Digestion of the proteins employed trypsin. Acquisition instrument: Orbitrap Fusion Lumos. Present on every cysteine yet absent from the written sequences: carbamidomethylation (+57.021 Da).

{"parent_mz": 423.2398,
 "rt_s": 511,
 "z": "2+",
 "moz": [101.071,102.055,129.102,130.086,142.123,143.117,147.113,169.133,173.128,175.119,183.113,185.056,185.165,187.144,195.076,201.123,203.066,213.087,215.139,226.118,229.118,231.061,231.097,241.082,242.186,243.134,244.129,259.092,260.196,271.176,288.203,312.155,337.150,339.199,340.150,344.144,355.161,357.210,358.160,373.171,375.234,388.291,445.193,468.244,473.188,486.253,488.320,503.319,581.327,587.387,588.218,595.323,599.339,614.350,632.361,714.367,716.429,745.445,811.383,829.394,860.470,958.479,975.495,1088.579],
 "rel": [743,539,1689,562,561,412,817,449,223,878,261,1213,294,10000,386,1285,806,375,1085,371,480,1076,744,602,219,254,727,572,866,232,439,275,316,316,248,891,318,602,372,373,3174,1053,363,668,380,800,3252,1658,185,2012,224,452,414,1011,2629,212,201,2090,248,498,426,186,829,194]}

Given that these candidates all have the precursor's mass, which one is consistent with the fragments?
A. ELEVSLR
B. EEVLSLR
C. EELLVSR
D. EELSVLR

Answer: B, EEVLSLR. Counting the matched b and y ions gives 5 for A, 8 for B, 4 for C and 5 for D.

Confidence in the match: 0.99
Peak labels: 488.320 (y4) | 375.234 (y3) | 587.387 (y5) | 175.119 (y1) | 231.097 (a2) | 241.082 (b2-H2O) | 259.092 (b2) | 102.055 (a1) | 288.203 (y2) | 358.160 (b3) | 340.150 (b3-H2O) | 271.176 (y2-NH3) | 716.429 (y6)